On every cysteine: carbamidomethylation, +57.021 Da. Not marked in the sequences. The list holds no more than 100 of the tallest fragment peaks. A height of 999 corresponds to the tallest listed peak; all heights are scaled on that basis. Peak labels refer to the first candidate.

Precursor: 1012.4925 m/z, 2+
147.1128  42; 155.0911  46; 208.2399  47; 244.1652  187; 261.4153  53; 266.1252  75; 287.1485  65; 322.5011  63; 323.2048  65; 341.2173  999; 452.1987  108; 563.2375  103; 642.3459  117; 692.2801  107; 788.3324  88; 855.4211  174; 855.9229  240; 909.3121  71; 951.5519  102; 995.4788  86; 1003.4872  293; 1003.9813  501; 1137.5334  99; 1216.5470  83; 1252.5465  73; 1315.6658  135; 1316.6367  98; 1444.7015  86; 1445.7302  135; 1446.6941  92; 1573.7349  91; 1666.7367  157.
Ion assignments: y1 +K (147.1128); y2 +P (244.1652); y3 +P (341.2173); y6 +TAE (642.3459); y9 +PVL (951.5519); y12 +GCF (1315.6658); y13 +E (1444.7015); y15²⁺ +HQ (855.4211); b3 +QWH (452.1987); y3-H2O (323.2048); b4-NH3 (563.2375); b5-NH3 (692.2801); b14-NH3 (1666.7367); a2 (287.1485); precursor-H2O²⁺ (1003.4872); precursor-NH3²⁺ (1003.9813); HQ internal (266.1252); y15²⁺ 13C (855.9229)
Putative peptide: QWHQEGCFPVLTAEPPK (0.99)
Molecular formula: C92H134N24O26S; Theoretical neutral mass: 2022.9622 Da; Precursor mass error: +4.1 ppm; Bonds covered: 9 of 16; Protein's organism: Mus musculus

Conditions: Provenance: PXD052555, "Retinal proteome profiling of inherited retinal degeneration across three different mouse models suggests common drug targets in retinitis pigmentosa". The sample was obtained from Mus musculus. Sample conditions: material: retina; genotype: Pde6b rd10 homozygous; health: retinitis pigmentosa model; time: postnatal day 38; setting: dark rearing to postnatal day 28, then cyclic light rearing for 9 days; sex: male. Peptides were generated by digestion with trypsin. Instrument used: Q Exactive. Fragmentation used: HCD.